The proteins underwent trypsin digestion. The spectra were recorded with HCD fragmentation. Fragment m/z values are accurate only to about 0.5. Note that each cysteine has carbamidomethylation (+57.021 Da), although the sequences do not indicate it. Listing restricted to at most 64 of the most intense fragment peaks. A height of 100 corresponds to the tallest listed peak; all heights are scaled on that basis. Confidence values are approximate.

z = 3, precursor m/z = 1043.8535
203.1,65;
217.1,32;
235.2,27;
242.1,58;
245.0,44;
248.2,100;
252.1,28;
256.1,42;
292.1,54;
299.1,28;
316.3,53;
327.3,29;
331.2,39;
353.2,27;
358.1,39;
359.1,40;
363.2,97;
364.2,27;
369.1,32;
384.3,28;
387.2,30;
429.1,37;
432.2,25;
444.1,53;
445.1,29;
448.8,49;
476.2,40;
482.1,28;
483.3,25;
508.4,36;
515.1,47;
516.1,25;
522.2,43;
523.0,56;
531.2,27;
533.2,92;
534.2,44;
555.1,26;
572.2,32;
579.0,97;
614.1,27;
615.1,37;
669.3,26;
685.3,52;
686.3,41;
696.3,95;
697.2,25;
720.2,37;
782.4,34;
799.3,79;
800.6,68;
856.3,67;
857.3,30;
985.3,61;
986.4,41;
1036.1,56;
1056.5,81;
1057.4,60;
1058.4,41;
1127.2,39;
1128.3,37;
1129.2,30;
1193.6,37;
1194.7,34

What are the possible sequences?
- MAIQAGLNPFLAYQLGSLNAAECYGLDTK [0.99]

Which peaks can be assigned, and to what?
- b2, 203.1
- y2, 248.2
- b3, 316.3
- y3, 363.2
- y3+i, 364.2
- b4, 444.1
- y4, 476.2
- b5, 515.1
- y5, 533.2
- y5+i, 534.2
- b6-NH3, 555.1
- b6, 572.2
- b7, 685.3
- y6, 696.3
- y6+i, 697.2
- b8, 799.3
- y7, 856.3
- y7+i, 857.3
- y8, 985.3
- y8+i, 986.4
- y9, 1056.5
- y9+i, 1057.4
- y10, 1127.2

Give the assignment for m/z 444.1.
That's b4 at m/z 444.1, in other words the first 4 residues (MAIQ), charge 1+.

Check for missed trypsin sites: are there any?
Missed sites: 0.

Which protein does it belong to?
Adenine deaminase (adeC, P39761), residues 289 to 317.

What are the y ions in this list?
y2, y3, y4, y5, y6, y7, y8, y9 and y10.